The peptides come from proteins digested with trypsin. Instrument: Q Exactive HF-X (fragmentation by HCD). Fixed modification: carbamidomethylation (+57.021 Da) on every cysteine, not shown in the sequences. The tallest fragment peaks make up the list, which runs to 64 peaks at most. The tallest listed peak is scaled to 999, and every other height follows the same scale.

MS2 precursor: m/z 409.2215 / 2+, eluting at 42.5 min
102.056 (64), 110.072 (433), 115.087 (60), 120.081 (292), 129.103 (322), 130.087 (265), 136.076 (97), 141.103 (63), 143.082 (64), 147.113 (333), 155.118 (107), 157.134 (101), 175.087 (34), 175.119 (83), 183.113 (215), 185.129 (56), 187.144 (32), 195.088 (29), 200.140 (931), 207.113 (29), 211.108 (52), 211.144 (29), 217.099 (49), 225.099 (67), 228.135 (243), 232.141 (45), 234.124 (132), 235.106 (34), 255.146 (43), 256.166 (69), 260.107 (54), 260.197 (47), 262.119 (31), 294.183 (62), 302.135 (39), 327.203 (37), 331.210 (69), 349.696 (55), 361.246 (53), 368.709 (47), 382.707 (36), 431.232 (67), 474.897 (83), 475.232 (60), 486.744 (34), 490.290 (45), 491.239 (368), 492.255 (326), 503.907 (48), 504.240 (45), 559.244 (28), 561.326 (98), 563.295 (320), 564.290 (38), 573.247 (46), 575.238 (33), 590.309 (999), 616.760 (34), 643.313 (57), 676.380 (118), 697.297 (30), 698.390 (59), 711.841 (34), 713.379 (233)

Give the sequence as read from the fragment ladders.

A precursor at m/z 409.2215 with charge 2+ means a neutral mass of 816.428 Da.

The y ions, taken from the C-terminus, build up from water plus a proton (19.018):
y1 175.119: +156.101 = R
y2 232.141: +57.022 = G
y3 331.210: +99.069 = V
y4 491.239: +160.029 = C(+57.02)
y5 590.309: +99.070 = V
Step from the last y ion to MH+: 227.13 = a gap, perhaps A + R, or L/I + N, or Q + V

For the b series, read from the N-terminus and start from a proton (1.007):
b2 228.135: +227.128 = a gap, perhaps A + R, or L/I + N, or Q + V
b3 327.203: +99.068 = V

So far the sequence reads [227.128 Da]VCVGR, with masses in place of the unread parts.

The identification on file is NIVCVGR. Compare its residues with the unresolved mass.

227.128: NI, 227.127 by calculation
Calculated mass 816.428 Da; observed 816.428 Da.

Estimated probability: 99%
Annotation:
175.119 → y1+
200.140 → a2+
211.108 → b2-NH3+
228.135 → b2+
232.141 → y2+
327.203 → b3+
331.210 → y3+
491.239 → y4+
590.309 → y5+